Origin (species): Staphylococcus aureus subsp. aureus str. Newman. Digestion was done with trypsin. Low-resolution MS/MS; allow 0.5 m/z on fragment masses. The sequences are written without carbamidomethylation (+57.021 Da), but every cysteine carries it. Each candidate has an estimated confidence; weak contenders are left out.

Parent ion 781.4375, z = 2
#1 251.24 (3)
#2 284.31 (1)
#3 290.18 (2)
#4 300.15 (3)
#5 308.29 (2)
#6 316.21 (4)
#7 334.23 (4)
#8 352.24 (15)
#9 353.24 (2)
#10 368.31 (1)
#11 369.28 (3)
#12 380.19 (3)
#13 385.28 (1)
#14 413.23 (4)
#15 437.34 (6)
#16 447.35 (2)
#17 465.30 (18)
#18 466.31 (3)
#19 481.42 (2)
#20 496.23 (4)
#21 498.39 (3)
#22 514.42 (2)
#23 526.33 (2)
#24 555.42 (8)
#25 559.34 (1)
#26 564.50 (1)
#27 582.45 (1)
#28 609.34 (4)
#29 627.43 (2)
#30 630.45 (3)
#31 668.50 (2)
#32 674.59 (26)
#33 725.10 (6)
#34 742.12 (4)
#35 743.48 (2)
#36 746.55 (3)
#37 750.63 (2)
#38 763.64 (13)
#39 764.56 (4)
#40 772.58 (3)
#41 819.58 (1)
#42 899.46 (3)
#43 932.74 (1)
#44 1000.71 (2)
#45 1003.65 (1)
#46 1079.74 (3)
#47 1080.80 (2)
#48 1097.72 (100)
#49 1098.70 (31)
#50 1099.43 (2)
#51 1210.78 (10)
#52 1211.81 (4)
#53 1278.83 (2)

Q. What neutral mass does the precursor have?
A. 1560.860 Da, obtained as 2 × (m/z − 1.00728).

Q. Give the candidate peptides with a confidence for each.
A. ITHLPTGVIATSSEK(+8)
Match confidence: confident, 99%

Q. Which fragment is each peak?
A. 559.34 = y5; 630.45 = y6; 743.48 = y7; 899.46 = y9; 1097.72 = y11; 1210.78 = y12; 674.59 = y13²⁺; 725.10 = y14²⁺; 352.24 = b3; 465.30 = b4; 1003.65 = b10; 1079.74 = y11-H2O; 334.23 = b3-H2O; 437.34 = a4; 772.58 = precursor-H2O²⁺; 466.31 = b4+i; 1080.80 = y11-H2O+i; 1098.70 = y11+i; 1211.81 = y12+i

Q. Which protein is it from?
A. Peptide chain release factor 1 (prfA, A6QIW2), residues 244 to 258.

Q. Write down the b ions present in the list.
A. b3, b4 and b10.

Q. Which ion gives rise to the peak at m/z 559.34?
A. That's y5 at m/z 559.34, in other words the last 5 residues (TSSEK), charge 1+.

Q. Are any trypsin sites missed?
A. None were missed.